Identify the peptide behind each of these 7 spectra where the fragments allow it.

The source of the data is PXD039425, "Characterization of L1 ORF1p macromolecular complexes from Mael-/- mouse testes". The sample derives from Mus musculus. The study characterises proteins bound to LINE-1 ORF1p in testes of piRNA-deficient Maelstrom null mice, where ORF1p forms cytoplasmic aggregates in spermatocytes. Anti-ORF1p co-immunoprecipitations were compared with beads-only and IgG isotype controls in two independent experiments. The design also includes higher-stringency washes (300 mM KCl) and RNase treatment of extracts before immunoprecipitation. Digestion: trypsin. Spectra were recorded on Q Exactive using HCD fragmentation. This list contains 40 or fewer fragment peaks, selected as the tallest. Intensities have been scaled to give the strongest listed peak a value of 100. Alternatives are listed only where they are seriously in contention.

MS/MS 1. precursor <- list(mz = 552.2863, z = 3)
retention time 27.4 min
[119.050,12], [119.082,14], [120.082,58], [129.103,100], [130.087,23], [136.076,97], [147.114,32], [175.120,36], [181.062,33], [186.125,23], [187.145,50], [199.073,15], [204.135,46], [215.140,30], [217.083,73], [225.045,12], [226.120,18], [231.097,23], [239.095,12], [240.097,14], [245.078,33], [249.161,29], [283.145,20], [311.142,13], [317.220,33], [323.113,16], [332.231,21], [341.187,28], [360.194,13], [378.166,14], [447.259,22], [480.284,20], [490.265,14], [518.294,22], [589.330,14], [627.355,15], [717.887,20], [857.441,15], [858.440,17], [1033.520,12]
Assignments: 147.114 is y1; 332.231 is y3; 447.259 is y4; 518.294 is y5; 1033.520 is y10; 129.103 is y1-H2O; 130.087 is y1-NH3; 857.441 is y8-H2O; 360.194 is b3-H2O; 249.161 is a2; 136.076 is immonium Y
Plausible peptides:
  IYTIMSAEEVAN[Deamidated]GKK, probability 0.90
Molecular formula: C72H119N17O25S | Calculated mass: 1653.8284 Da | Order not shown by the fragments: I1-M5, S6-V10, G13-K14

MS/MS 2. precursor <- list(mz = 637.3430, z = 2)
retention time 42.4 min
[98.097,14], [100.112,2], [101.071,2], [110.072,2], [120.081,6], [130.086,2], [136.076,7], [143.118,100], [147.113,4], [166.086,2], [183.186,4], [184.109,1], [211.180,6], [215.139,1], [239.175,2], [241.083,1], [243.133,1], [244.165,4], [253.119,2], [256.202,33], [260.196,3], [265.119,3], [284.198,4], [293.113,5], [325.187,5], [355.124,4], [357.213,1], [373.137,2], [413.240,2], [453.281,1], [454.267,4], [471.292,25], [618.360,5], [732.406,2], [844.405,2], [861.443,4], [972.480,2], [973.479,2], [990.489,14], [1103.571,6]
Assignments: 147.113 is y1; 260.196 is y2; 471.292 is y4; 618.360 is y5; 732.406 is y6; 861.443 is y7; 990.489 is y8; 1103.571 is y9; 284.198 is b2; 413.240 is b3; 130.086 is y1-NH3; 357.213 is y3-NH3; 453.281 is y4-H2O; 454.267 is y4-NH3; 972.480 is y8-H2O; 143.118 is a1; 256.202 is a2; 215.139 is internal-IE-CO; 243.133 is internal-IE; 325.187 is internal-PNI; 355.124 is internal-EEN-H2O; 373.137 is internal-EEN; 120.081 is immonium F; 973.479 is y8-H2O M+1
Plausible peptides:
  [Carbamidomethyl]-IIEENFPNIK, probability 0.45
  [Carbamidomethyl]-IIEENFPNLK, probability 0.45

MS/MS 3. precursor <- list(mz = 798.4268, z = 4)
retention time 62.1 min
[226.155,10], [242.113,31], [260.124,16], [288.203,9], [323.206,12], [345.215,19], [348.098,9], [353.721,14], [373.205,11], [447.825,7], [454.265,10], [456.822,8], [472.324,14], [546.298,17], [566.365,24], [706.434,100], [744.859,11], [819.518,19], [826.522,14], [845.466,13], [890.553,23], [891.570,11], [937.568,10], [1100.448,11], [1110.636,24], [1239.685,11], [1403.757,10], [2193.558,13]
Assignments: 288.203 is y2; 472.324 is y4; 706.434 is y6; 353.721 is y6 2+; 345.215 is y6-NH3 2+
Plausible peptides:
  KLVYFIDDLNM[Oxidation]PEVDLYGTIQPHALLR via the M+1 peak, probability 0.50

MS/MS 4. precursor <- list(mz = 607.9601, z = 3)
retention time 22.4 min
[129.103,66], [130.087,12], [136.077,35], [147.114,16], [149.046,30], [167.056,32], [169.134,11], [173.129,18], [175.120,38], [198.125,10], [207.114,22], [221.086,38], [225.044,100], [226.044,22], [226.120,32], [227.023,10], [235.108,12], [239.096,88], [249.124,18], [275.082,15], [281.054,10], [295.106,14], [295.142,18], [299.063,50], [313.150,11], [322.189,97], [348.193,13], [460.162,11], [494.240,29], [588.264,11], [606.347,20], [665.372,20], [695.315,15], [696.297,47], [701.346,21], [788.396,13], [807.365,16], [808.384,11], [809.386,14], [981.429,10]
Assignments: 175.120 is y1; 322.189 is y2; 494.240 is y4; 696.297 is y6; 809.386 is y7; 701.346 is b6; 295.142 is internal-PQS-H2O; 313.150 is internal-PQS; 460.162 is internal-NC[Carbamidomethyl]GQ
Plausible peptides:
  IKNC[Carbamidomethyl]GQPQSLSN[Deamidated]GDFR, probability 0.85
Molecular formula: C75H120N24O27S | Calculated mass: 1820.8475 Da | Order not shown by the fragments: I1-Q6, P7-S9, S11-N12, G13-D14

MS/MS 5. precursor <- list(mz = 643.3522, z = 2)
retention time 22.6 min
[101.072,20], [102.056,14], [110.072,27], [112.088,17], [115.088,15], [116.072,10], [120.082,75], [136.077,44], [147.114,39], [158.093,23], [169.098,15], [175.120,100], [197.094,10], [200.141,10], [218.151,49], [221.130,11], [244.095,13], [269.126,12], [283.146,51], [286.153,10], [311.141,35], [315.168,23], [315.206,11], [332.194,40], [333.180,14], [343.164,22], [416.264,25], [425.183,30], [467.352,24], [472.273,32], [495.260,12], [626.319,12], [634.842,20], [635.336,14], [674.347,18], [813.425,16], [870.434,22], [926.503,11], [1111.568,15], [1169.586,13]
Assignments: 175.120 is y1; 416.264 is y3; 674.347 is y5; 472.273 is y7 2+; 343.164 is b3; 870.434 is b7; 1111.568 is b9; 158.093 is y1-NH3; 286.153 is y2-NH3; 813.425 is y6-NH3; 926.503 is y7-NH3; 1169.586 is y9-NH3; 197.094 is b2-NH3; 315.168 is a3; 634.842 is p-NH3 2+; 101.072 is immonium Q; 102.056 is immonium E; 112.088 is immonium R-NH3
Plausible peptides:
  VNELREELQR, probability 0.35
  REEQKAQLQR, probability 0.20
  RQ[Deamidated]AELEAAIQR, probability 0.10

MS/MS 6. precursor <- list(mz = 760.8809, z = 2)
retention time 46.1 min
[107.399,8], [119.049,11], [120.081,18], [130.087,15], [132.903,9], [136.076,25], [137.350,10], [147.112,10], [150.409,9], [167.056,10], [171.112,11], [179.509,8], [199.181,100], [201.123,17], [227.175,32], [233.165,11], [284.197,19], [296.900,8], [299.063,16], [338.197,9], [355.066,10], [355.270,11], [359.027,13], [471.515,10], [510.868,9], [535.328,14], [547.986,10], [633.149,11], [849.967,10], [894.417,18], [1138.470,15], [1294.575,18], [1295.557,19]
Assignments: 147.112 is y1; 535.328 is y4; 894.417 is y7; 1138.470 is y9; 1294.575 is y11; 227.175 is b2; 284.197 is b3; 130.087 is y1-NH3; 199.181 is a2; 171.112 is internal-IG; 120.081 is immonium F
Plausible peptides:
  IIGVDEN[Deamidated]EDFQLK, probability 0.75
  IIGVDEN[Deamidated]EDFQIK, probability 0.15

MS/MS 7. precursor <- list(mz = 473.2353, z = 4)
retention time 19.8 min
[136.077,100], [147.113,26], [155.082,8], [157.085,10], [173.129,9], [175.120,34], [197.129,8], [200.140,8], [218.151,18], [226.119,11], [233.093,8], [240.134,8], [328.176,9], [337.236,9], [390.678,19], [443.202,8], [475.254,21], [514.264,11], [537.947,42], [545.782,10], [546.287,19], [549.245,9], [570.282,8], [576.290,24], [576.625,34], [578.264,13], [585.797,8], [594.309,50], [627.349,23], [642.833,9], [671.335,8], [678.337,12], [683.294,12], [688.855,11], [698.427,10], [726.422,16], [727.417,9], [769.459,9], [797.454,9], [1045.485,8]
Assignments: 175.120 is y1; 678.337 is y6; 545.782 is y10 2+; 594.309 is y11 2+; 642.833 is y12 2+; 537.947 is y15 3+; 576.290 is y16 3+; 549.245 is b4; 585.797 is y11-NH3 2+; 155.082 is internal-GP; 328.176 is internal-NRG; 443.202 is internal-DNRG; 136.077 is immonium Y; 576.625 is y16 3+ M+1
Plausible peptides:
  YDNRGPPGGNR[Dimethyl]GGFQNR, probability 0.85
Molecular formula: C79H120N30O25 | Calculated mass: 1888.9041 Da | Order not shown by the fragments: N3-R4, G8-R11, G12-N16